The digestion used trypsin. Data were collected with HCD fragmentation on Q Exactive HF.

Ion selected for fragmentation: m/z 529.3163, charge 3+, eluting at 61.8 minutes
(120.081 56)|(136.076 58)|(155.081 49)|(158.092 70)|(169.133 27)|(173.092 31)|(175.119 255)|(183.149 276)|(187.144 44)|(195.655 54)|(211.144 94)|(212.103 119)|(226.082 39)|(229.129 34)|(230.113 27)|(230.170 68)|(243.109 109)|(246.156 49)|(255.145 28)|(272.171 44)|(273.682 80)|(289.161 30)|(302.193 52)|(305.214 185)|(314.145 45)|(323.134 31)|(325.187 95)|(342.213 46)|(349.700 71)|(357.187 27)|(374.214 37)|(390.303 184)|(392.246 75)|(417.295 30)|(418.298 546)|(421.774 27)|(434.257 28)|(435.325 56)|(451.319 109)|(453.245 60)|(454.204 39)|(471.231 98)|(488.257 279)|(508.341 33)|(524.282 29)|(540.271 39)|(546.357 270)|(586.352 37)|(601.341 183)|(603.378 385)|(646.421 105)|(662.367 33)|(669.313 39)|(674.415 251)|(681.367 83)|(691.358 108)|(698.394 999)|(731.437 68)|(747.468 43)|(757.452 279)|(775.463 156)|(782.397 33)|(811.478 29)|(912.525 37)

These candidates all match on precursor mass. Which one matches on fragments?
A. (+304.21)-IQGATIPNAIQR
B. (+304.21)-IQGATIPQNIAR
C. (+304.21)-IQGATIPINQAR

It is C, (+304.21)-IQGATIPINQAR. Matching b and y ions: 11 for A, 12 for B and 14 for C.

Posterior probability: 99%
Assigned peaks:
m/z 698.394: y6
m/z 418.298: b1
m/z 603.378: b3
m/z 757.452: b5-18
m/z 488.257: y4
m/z 183.149: internal-IP-28
m/z 546.357: b2
m/z 175.119: y1
m/z 674.415: b4
m/z 305.214: intact tag
m/z 390.303: a1
m/z 601.341: y5
m/z 775.463: b5
m/z 212.103: internal-GAT-18
m/z 243.109: internal-NQ
m/z 646.421: a4
m/z 471.231: y4-17
m/z 325.187: internal-PIN
m/z 211.144: internal-IP
m/z 681.367: y6-17
m/z 349.700: y6^2
m/z 158.092: y1-17
m/z 453.245: internal-PINQ
m/z 246.156: y2
m/z 155.081: internal-AT-18
m/z 314.145: internal-NQA
m/z 747.468: a5
m/z 912.525: y8
m/z 586.352: b3-17
m/z 374.214: y3
m/z 229.129: y2-17
m/z 173.092: internal-AT
m/z 811.478: y7
m/z 524.282: internal-PINQA
m/z 230.113: internal-GAT
m/z 357.187: y3-17